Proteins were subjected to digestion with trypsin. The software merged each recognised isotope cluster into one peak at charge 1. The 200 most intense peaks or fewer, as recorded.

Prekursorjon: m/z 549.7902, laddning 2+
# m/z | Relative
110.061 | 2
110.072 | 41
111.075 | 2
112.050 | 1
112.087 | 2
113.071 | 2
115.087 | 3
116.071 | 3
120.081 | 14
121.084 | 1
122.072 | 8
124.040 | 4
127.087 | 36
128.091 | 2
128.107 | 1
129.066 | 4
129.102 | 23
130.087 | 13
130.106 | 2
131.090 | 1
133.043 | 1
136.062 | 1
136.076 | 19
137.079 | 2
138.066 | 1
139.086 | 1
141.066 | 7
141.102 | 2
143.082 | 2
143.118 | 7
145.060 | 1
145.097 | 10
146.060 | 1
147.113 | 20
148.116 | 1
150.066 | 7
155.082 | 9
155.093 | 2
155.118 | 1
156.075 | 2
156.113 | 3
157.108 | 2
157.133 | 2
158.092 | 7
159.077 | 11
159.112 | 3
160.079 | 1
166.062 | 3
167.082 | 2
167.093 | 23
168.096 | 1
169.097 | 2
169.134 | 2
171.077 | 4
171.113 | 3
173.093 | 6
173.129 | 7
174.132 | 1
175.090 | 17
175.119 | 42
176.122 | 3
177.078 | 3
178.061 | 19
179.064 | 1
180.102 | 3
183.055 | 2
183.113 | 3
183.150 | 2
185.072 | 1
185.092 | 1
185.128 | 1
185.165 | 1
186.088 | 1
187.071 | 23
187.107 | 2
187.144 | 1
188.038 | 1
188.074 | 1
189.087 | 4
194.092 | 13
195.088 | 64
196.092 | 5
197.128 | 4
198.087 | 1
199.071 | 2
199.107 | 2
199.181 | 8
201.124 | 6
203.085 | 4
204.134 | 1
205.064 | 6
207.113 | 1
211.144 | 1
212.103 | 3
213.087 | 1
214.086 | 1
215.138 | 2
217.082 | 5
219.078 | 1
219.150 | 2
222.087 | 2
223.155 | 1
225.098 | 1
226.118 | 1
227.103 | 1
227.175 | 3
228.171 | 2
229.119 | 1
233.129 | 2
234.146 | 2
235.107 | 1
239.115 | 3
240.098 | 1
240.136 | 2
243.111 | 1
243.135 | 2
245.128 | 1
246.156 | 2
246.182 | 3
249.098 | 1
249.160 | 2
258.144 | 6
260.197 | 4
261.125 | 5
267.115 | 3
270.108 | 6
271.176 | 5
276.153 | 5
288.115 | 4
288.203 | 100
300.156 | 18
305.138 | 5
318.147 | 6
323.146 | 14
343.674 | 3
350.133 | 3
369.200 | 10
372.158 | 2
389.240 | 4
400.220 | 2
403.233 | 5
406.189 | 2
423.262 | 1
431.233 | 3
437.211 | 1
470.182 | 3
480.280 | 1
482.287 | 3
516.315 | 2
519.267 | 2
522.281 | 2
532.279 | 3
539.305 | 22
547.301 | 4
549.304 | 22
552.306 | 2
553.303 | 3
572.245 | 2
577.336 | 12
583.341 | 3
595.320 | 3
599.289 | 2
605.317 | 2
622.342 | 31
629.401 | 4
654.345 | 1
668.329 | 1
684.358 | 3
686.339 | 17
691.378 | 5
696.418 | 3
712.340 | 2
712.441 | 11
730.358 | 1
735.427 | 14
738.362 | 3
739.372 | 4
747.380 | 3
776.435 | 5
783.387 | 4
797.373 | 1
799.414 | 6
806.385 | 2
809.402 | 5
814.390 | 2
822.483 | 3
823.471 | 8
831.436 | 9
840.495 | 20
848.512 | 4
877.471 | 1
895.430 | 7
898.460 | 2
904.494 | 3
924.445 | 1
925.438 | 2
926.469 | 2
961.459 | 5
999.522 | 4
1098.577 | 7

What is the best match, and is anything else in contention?
GHQM(ox)LIDIR, high, 99%

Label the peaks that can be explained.
imm. H: 110.072
imm. H isotope: 111.075
imm. R-NH3: 112.087
y1-H2O: 157.108
y1-NH3: 158.092
a2: 167.093
a2 isotope: 168.096
y1: 175.119
y1 isotope: 176.122
b2-H2O: 177.078
b2: 195.088
b2 isotope: 196.092
y2-NH3: 271.176
y2: 288.203
b3-H2O: 305.138
b3: 323.146
y3: 403.233
b7++: 406.189
b4: 470.182
y4: 516.315
b5-CH4SO: 519.267
y5: 629.401
y6-CH4SO: 712.441
b7-CH4SO: 747.380
y6: 776.435
y7-CH4SO: 840.495
y7: 904.494
p: 1098.577